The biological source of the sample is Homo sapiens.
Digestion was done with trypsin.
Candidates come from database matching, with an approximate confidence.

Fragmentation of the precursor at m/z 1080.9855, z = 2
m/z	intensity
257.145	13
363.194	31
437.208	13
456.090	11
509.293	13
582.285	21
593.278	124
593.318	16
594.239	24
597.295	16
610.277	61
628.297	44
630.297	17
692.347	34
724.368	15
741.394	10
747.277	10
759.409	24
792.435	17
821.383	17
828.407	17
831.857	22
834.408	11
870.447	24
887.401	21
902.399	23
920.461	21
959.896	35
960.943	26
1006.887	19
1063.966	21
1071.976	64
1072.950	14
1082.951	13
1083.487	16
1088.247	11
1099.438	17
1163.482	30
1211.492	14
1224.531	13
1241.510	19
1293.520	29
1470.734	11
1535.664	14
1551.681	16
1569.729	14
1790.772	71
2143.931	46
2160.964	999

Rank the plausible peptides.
{"ELQQELQEY[Phospho]EVVTESEK": "99%"}

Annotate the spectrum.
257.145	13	n/a
363.194	31	y3
437.208	13	n/a
456.090	11	n/a
509.293	13	n/a
582.285	21	n/a
593.278	124	y5
593.318	16	n/a
594.239	24	n/a
597.295	16	n/a
610.277	61	b5-H2O
628.297	44	b5
630.297	17	n/a
692.347	34	y6
724.368	15	n/a
741.394	10	n/a
747.277	10	n/a
759.409	24	n/a
792.435	17	n/a
821.383	17	n/a
828.407	17	n/a
831.857	22	y13 2+
834.408	11	n/a
870.447	24	n/a
887.401	21	n/a
902.399	23	n/a
920.461	21	y8
959.896	35	n/a
960.943	26	n/a
1006.887	19	n/a
1063.966	21	n/a
1071.976	64	p-H2O 2+
1072.950	14	n/a
1082.951	13	n/a
1083.487	16	n/a
1088.247	11	n/a
1099.438	17	n/a
1163.482	30	y9
1211.492	14	n/a
1224.531	13	n/a
1241.510	19	b9
1293.520	29	n/a
1470.734	11	n/a
1535.664	14	n/a
1551.681	16	b12-NH3
1569.729	14	n/a
1790.772	71	y14
2143.931	46	n/a
2160.964	999	p

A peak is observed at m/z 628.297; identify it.
The peak at m/z 628.297 belongs to b5, i.e. the first 5 residues (ELQQE), charge 1+.